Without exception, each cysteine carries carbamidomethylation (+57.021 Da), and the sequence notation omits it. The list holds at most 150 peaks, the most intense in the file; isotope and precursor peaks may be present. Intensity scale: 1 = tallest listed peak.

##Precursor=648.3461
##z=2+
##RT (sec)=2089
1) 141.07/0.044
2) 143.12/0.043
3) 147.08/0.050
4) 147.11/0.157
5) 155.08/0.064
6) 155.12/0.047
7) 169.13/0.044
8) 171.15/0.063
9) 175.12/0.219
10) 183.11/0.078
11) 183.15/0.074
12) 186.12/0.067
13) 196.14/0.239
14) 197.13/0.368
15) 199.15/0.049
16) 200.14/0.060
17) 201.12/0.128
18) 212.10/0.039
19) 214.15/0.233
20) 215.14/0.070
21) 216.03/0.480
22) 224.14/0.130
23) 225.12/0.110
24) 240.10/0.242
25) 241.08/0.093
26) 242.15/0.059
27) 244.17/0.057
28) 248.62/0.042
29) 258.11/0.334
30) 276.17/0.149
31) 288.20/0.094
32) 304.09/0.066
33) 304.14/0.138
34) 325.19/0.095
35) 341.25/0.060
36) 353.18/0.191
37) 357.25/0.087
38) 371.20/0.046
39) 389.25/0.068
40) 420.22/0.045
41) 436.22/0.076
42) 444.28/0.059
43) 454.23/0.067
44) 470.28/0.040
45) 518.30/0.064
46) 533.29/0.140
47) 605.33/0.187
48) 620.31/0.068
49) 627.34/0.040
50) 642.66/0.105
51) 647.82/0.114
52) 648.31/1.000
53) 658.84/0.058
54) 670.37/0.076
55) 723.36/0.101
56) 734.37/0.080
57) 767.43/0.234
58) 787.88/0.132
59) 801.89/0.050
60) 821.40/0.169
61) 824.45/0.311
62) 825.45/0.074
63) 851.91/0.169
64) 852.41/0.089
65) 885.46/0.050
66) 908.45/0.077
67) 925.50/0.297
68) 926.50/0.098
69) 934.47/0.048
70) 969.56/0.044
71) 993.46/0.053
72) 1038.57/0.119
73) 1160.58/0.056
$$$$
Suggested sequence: EQITGPPESPIK - 99%
Modifications: none
Chemical formula: C57H94N14O20
Error: +0.6 ppm
Share of listed intensity explained: 29%
Species: Bos taurus
Order taken from the database: E1-Q2, P10-I11
Matched peaks: b2 at 258.11, y8 at 824.45, y9 at 925.50, b2-18 at 240.10, y7 at 767.43, b3-18 at 353.18, y1 at 147.11, y10 at 1038.57, b7 at 723.36, y9+i at 926.50, b2-17 at 241.08, y3 at 357.25, y6 at 670.37, y8+i at 825.45, b4-18 at 454.23, y4 at 444.28, b3 at 371.20
Probably co-isolated: QLQEERPELSESELTR (3+, m/z 648.66): y1 at 175.12, b2 at 242.15, y2 at 276.17, y3 at 389.25, y4 at 518.30, y5 at 605.33, y6 at 734.37, y7 at 821.40, y10 at 1160.58

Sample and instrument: Species: Bos taurus. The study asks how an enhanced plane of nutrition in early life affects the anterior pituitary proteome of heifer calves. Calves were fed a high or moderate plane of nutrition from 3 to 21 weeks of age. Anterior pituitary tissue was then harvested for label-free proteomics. Frozen pituitary tissue was bead-homogenised and the protein extracted, then digested with the PreOmics iST kit. Label-free LC-MS/MS used an M-Class UPLC coupled to a Q Exactive HF-X in random order. Proteins were quantified with MaxQuant. Recorded for this sample: material: anterior pituitary; time: 21 weeks of age. Protease used: trypsin. Ion dissociation was performed by HCD.